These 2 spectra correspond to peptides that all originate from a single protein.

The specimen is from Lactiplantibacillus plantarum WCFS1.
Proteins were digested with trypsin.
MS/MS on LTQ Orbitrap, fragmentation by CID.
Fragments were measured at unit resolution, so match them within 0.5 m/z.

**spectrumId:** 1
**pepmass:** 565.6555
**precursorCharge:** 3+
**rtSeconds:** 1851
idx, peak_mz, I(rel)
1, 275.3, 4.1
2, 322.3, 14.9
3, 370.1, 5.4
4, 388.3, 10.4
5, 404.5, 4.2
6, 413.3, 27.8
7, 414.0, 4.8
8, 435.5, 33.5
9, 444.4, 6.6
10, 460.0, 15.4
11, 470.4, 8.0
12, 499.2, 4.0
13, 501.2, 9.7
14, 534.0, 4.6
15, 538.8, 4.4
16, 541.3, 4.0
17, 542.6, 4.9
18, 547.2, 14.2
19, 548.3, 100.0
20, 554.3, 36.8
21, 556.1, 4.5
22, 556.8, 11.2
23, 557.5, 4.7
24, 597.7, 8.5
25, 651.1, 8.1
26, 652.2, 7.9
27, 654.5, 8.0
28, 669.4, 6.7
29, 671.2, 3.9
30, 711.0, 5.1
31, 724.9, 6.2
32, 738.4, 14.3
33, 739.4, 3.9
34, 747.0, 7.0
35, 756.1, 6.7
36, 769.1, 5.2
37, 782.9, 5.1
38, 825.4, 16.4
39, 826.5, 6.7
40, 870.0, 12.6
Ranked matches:
1) IAEANGLSNPNLIIAGK [confident]
Annotation: y4 (388.3); y5 (501.2); y8 (825.4); y8(2+) (413.3); y9(2+) (470.4); b5 (499.2); b6 (556.1); b7 (669.4); b9(2+) (435.5); b11(2+) (541.3); b12(2+) (597.7); b13(2+) (654.5); b14(2+) (711.0); b7-H2O (651.1); y8 isotope (826.5)

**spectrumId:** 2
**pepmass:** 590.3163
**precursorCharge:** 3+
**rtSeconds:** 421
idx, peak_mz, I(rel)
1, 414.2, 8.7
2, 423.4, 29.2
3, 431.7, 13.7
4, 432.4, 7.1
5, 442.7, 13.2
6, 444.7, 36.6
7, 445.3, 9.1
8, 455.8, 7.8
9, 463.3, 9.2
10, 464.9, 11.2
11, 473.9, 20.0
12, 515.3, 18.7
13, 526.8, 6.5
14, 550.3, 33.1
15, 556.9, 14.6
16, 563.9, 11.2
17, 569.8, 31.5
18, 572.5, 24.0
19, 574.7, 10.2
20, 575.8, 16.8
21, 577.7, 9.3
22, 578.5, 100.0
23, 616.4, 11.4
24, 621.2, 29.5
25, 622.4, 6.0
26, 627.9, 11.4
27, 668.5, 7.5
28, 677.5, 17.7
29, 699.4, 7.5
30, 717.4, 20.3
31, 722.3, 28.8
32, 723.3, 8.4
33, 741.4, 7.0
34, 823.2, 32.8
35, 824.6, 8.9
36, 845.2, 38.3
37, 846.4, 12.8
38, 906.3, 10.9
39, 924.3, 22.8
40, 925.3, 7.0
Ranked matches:
1) TGEKVTTKTTTASASSAK [confident]
Annotation: y5 (463.3); y6 (550.3); y7 (621.2); y8 (722.3); y9 (823.2); y10 (924.3); y11(2+) (526.8); y12(2+) (577.7); y13(2+) (627.9); y14(2+) (677.5); y15(2+) (741.4); b6 (616.4); b7 (717.4); b8 (845.2); b8(2+) (423.4); b9(2+) (473.9); b11(2+) (574.7); y14-H2O(2+) (668.5); b7-H2O (699.4); b9-H2O(2+) (464.9); b5 or b10-H2O(2+) (515.3); y7 isotope (622.4); y8 isotope (723.3); y10 isotope (925.3)

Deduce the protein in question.
Extracellular protein,gamma-D-glutamate-meso-diaminopimelate muropeptidase (lp_3421, F9UUA0).

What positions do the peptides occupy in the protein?
IAEANGLSNPNLIIAGK (68-84), TGEKVTTKTTTASASSAK (93-110).

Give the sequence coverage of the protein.
Out of 370 residues, 35; that is 9%.